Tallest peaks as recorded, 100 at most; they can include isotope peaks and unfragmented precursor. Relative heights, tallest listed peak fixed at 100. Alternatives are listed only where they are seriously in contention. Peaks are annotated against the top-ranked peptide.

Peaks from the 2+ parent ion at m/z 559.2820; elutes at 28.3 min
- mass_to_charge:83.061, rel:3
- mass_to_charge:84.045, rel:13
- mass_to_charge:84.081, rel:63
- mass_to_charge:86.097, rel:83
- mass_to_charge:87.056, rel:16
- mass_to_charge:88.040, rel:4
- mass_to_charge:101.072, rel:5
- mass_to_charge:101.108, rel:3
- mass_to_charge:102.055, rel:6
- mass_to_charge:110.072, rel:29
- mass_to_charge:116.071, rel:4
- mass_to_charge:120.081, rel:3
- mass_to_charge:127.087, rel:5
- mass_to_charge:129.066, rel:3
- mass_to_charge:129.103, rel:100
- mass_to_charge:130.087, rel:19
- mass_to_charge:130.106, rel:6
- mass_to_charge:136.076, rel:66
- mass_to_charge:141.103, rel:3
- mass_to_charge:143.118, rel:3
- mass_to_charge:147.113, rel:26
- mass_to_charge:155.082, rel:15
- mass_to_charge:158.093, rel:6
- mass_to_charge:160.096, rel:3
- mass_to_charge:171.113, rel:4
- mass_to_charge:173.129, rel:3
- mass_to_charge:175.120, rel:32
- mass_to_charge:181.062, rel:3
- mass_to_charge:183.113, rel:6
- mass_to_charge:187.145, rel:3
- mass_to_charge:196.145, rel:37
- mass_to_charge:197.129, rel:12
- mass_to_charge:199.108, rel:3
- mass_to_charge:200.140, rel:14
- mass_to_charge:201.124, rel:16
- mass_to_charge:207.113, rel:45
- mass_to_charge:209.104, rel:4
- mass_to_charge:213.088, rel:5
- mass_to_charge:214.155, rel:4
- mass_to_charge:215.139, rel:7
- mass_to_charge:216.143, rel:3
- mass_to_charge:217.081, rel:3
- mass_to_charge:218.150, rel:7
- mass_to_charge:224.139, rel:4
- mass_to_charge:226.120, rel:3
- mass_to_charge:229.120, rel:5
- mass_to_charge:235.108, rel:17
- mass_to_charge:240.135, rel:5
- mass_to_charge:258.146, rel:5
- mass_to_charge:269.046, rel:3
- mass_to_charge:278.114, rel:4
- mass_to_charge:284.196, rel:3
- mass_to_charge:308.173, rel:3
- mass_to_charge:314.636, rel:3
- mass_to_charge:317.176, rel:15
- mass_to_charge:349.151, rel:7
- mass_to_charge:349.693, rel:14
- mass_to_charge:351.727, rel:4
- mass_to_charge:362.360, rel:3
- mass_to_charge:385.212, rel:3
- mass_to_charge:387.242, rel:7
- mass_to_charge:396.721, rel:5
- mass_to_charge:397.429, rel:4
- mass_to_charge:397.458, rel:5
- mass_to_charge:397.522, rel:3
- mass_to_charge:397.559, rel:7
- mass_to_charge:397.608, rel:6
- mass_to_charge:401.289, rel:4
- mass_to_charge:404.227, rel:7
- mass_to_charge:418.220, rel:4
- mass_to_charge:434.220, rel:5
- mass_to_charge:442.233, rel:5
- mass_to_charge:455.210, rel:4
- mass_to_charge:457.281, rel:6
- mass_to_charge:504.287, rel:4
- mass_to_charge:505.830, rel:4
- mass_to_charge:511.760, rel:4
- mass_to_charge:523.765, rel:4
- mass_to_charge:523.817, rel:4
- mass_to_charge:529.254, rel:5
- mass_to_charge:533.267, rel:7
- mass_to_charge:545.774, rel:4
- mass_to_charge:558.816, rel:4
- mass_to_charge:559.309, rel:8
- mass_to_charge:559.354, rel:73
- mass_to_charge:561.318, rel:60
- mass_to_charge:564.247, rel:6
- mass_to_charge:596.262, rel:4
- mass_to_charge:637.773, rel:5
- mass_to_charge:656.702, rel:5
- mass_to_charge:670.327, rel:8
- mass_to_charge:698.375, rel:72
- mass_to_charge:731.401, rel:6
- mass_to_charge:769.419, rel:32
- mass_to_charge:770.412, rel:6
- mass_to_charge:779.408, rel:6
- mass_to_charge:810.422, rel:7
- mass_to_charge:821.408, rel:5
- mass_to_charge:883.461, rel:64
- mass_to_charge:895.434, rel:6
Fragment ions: 86.097 imm. L/I, 698.375 y5, 136.076 imm. Y, 883.461 y7, 561.318 y4, 207.113 a2, 769.419 y6, 175.120 y1, 110.072 imm. H, 235.108 b2, 87.056 imm. N, 349.693 y5^2, 349.151 b3, 158.093 y1-NH3, 442.233 y7^2, 523.765 y8^2, 278.114 internal YN, 401.289 y3, 209.104 internal AH, 385.212 y6^2
Sequences that fit:
- AYNAHC[+57.0215]ILR | 99%
Precursor error: -0.4 ppm | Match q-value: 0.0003 | Source protein: Pyridine nucleotide-disulfide oxidoreductase (FUT82_17000, A0A0B7GSM5)

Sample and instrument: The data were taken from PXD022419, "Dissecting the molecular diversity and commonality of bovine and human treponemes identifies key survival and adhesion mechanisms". Recorded for this sample: organism: Treponema phagedenis; material: cell pellet. For digestion, trypsin was used. For these measurements the instrument was Q Exactive.